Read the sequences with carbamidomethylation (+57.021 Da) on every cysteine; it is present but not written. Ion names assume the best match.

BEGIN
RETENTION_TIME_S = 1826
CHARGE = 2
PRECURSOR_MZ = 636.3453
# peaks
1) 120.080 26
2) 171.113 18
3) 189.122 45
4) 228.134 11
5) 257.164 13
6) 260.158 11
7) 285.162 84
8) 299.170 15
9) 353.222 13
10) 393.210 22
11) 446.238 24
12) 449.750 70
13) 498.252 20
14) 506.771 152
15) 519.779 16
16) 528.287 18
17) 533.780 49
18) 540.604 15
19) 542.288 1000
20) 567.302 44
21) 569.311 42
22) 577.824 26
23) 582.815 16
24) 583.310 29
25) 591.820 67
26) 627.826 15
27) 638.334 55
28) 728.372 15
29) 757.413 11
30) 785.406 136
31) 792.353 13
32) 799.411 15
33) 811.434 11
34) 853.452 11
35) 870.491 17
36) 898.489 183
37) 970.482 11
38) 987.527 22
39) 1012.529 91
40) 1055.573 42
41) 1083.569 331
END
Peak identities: 189.122 = y2 +VA; 260.158 = y3 +A; 987.527 = y10; 285.162 = b2 +RQ; 567.302 = b5 +PGQ; 638.334 = b6 +A; 785.406 = b7 +F; 393.210 = b7 2+; 898.489 = b8 +L; 449.750 = b8 2+; 1012.529 = b9 +N; 506.771 = b9 2+; 1083.569 = b10 +A; 542.288 = b10 2+; 591.820 = b11 2+ +V; 171.113 = y2-H2O; 970.482 = y10-NH3; 498.252 = b9-NH3 2+; 533.780 = b10-NH3 2+; 582.815 = b11-H2O 2+; 583.310 = b11-NH3 2+; 757.413 = a7; 870.491 = a8; 1055.573 = a10; 627.826 = precursor-NH3 2+; 228.134 = int(LN); 299.170 = int(LNA); 446.238 = int(AFLN); 120.080 = Imm-F
Rank 1: RQPGQAFLNAVA 99%
PTMs: none; Calculated monoisotopic mass: 1270.6782 Da; Explained intensity: 93%; Cleavages seen: 8 of 11; Protein: 60S ribosomal protein L10 (CEY00_Acc14783, A0A2R6QSR1); Neutral mass: 1270.676 Da; Residues the ladder does not order: R1-Q2, P3-Q5

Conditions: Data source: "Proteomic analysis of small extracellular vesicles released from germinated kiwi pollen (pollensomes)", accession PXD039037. Taxon: Actinidia chinensis. Sample conditions: material: extracellular vesicles from pollen; treatment: germinated pollen; medium: germination medium (10% sucrose, boric acid, calcium nitrate). Digest: trypsin. MS instrument: TripleTOF 6600.